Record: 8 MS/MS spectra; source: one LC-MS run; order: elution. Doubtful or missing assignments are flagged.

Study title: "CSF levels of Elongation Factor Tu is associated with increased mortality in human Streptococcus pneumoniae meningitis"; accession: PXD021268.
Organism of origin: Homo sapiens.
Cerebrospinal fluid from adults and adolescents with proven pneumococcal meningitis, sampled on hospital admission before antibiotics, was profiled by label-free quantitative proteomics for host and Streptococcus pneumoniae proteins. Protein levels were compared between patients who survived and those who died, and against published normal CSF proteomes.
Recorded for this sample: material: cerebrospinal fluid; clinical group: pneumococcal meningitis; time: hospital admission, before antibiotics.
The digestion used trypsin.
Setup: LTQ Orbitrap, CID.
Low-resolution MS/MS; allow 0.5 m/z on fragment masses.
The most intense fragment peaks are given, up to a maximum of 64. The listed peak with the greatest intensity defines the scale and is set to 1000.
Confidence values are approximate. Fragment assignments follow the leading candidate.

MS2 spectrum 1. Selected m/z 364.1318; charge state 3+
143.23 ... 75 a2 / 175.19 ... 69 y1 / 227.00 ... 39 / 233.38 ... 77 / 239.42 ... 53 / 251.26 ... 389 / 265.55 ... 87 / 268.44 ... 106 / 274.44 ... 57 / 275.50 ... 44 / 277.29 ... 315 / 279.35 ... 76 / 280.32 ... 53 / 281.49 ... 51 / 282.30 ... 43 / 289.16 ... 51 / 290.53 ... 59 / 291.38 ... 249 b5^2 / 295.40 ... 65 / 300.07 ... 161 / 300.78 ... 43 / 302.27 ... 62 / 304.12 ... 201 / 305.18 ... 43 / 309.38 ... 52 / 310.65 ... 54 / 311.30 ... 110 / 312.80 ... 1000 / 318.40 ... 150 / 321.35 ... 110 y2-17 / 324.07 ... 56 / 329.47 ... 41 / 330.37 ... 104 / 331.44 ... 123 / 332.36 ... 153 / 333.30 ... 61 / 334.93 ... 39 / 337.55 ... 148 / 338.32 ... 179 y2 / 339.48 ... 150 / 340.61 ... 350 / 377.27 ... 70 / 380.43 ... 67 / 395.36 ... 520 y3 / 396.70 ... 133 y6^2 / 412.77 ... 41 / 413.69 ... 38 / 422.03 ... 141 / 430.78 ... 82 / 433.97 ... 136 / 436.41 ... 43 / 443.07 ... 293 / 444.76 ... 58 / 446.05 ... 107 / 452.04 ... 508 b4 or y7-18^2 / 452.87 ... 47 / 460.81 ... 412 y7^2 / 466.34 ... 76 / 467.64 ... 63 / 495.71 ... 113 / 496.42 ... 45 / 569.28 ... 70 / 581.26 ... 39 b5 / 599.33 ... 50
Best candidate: GLQDEDGYR with a calcium ion in place of two protons (+37.947 Da); the site is not settled - highly likely

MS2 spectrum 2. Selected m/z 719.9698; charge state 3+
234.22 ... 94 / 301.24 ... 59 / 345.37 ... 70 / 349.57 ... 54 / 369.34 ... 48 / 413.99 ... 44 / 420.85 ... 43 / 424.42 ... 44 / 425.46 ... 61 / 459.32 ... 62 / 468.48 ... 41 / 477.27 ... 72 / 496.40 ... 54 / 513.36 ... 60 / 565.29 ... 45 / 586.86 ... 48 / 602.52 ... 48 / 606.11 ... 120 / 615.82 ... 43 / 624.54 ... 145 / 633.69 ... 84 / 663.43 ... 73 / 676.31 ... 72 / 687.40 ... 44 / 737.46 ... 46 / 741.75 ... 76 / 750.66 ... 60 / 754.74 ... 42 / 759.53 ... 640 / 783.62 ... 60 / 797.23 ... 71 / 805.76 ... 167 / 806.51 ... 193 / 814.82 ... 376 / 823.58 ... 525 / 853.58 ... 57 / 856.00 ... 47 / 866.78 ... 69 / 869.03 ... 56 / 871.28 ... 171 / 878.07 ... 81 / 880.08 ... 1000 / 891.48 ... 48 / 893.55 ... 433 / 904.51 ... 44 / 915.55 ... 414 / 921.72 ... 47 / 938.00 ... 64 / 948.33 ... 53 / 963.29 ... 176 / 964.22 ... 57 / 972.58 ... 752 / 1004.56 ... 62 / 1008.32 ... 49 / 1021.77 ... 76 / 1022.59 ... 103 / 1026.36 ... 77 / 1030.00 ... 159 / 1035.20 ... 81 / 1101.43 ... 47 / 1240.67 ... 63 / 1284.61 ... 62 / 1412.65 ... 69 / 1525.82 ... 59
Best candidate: no confident match

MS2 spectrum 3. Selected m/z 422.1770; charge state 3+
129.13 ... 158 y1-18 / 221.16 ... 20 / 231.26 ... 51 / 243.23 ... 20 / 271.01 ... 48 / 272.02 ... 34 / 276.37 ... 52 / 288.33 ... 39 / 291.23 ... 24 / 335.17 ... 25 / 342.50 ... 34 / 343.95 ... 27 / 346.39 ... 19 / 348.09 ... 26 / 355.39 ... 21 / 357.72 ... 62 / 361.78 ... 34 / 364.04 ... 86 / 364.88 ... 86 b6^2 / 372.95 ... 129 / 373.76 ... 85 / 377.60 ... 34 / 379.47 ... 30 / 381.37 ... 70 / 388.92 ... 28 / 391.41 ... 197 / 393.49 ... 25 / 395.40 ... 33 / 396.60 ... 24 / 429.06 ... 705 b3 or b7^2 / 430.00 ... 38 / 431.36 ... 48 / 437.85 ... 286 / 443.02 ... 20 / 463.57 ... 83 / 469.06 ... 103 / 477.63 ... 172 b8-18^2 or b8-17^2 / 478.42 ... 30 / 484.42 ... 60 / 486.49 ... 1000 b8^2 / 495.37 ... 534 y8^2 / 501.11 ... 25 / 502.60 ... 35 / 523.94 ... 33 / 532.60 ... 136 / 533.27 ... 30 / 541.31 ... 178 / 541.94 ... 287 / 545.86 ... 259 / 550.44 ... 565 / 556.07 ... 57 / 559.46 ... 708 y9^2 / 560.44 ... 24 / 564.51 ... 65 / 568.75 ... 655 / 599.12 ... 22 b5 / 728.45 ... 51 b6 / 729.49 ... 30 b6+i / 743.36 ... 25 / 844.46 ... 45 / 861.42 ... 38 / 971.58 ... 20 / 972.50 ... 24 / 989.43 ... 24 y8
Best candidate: FKDLGEENFK plus a calcium ion in place of two protons (+37.947 Da), site not determined - highly likely

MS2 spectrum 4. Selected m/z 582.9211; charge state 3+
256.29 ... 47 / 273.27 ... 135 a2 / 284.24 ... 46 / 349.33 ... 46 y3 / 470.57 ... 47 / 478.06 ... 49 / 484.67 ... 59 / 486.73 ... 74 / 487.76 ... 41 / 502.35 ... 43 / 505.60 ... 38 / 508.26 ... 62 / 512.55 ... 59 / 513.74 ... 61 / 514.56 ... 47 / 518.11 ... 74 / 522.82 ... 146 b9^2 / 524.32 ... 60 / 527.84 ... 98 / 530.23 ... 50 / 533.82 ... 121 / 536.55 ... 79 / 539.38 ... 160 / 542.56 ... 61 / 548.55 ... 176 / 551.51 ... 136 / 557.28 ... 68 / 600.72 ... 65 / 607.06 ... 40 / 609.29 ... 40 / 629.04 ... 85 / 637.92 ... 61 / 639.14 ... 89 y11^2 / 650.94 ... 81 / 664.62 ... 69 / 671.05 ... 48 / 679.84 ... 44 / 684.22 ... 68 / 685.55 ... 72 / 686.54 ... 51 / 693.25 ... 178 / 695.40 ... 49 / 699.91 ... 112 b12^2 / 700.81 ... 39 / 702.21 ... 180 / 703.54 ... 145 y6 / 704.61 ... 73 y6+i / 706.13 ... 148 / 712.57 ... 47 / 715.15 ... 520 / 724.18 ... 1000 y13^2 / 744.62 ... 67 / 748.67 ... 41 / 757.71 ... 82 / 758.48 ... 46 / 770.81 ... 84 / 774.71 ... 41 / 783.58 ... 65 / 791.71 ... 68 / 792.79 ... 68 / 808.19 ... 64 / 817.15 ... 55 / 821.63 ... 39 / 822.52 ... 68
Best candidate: NWGLSVYADKPETTK + a calcium ion in place of two protons (+37.947 Da) (site open) - highly likely

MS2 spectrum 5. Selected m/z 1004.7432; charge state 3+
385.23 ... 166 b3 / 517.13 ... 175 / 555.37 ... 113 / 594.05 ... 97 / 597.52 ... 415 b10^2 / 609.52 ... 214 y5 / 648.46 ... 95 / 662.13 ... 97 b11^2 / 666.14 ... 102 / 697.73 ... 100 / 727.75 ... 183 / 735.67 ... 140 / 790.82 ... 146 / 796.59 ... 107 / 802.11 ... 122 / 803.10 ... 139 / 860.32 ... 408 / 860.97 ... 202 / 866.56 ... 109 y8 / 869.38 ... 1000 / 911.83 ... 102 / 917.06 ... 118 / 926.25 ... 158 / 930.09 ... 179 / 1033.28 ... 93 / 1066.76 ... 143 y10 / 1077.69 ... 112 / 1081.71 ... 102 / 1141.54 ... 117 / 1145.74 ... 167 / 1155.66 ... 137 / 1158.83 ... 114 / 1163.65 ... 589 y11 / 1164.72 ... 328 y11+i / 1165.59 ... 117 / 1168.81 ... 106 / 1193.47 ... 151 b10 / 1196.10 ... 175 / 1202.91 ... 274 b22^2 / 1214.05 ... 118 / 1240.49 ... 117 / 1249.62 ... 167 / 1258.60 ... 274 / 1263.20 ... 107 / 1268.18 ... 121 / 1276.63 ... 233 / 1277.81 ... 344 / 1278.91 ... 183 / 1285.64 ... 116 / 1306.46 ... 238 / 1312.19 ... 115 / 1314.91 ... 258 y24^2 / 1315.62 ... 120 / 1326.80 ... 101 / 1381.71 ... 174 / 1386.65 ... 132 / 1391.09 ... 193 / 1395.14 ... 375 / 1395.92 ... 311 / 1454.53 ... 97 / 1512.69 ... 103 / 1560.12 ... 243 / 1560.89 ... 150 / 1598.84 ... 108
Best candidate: SHC[+57.0215]IAEVENDEMPADLPSLAADFVESK, carrying a calcium ion in place of two protons (+37.947 Da) at an undetermined site - about even

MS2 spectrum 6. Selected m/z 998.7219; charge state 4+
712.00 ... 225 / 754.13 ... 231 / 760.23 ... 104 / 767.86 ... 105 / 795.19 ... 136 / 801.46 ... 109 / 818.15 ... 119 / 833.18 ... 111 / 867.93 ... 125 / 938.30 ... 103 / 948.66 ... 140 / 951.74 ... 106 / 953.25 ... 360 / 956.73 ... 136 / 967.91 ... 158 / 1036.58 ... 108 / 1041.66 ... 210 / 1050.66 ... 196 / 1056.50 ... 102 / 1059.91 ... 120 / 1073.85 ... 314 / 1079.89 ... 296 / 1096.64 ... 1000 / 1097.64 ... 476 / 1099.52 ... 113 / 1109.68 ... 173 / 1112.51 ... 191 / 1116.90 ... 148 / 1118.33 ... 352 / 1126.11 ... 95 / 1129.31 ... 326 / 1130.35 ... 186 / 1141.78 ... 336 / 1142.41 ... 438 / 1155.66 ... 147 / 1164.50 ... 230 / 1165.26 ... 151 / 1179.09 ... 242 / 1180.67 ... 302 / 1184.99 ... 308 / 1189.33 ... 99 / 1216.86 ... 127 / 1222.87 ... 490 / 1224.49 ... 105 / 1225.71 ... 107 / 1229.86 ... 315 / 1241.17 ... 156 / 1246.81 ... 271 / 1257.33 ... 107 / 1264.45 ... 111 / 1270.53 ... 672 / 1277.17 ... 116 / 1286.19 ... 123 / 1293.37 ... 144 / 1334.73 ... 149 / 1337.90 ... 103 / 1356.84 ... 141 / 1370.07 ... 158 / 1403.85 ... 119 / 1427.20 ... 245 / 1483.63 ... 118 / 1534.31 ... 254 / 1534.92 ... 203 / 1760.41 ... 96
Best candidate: no confident match

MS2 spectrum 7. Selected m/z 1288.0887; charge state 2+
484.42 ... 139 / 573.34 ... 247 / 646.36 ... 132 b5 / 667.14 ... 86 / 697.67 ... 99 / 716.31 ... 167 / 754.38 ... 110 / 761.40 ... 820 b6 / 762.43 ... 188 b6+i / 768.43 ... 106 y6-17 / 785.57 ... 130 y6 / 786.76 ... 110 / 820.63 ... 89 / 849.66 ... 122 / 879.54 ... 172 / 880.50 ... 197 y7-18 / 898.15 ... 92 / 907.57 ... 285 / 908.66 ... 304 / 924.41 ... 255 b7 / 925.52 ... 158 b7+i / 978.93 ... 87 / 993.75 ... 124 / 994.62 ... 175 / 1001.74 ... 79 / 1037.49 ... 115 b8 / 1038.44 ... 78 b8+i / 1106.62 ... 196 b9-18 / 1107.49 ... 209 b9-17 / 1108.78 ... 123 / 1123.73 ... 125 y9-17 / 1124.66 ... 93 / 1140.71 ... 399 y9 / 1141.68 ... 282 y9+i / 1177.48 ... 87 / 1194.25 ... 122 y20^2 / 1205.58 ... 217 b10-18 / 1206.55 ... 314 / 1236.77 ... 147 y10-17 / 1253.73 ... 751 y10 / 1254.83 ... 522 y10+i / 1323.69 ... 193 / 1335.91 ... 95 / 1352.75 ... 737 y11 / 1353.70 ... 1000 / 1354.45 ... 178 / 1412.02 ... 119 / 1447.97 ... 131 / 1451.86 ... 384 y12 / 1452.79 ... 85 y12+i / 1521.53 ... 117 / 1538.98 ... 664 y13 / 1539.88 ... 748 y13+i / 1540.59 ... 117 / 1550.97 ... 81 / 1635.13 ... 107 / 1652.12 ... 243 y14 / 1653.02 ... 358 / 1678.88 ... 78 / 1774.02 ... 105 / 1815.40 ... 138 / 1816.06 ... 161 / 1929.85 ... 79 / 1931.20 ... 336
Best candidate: [+57.0215]-MPC[+57.0215]AEDYLSVVLNQLC[+57.0215]VLHEK - about even; alternatively M[+57.0215]PC[+57.0215]AEDYLSVVLNQLC[+57.0215]VLHEK - less likely; alternatively MPC[+57.0215]AE[+57.0215]DYLSVVLNQLC[+57.0215]VLHEK - less likely
Localization is not certain.

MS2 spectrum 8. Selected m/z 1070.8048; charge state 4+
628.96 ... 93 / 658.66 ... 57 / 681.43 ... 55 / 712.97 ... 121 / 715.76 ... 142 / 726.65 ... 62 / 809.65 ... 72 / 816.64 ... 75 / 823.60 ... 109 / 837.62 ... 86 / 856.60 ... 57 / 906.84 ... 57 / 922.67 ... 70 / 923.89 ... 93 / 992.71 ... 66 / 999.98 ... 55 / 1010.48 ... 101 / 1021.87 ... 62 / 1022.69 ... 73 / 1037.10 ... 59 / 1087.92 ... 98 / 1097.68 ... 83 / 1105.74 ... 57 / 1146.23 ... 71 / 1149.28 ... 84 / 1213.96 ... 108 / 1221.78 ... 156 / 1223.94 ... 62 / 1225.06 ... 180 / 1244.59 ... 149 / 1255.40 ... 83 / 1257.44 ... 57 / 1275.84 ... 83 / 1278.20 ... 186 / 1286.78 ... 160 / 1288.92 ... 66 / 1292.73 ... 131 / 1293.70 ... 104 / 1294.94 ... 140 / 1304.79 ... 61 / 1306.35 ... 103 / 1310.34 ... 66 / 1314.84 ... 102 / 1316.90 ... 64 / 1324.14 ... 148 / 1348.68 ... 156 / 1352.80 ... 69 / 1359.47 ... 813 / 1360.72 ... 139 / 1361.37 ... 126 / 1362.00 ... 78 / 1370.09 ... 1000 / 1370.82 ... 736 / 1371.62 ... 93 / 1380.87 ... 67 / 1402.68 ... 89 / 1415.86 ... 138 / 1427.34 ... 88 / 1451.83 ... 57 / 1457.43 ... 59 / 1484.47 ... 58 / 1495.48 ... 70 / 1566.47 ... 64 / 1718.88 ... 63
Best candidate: none found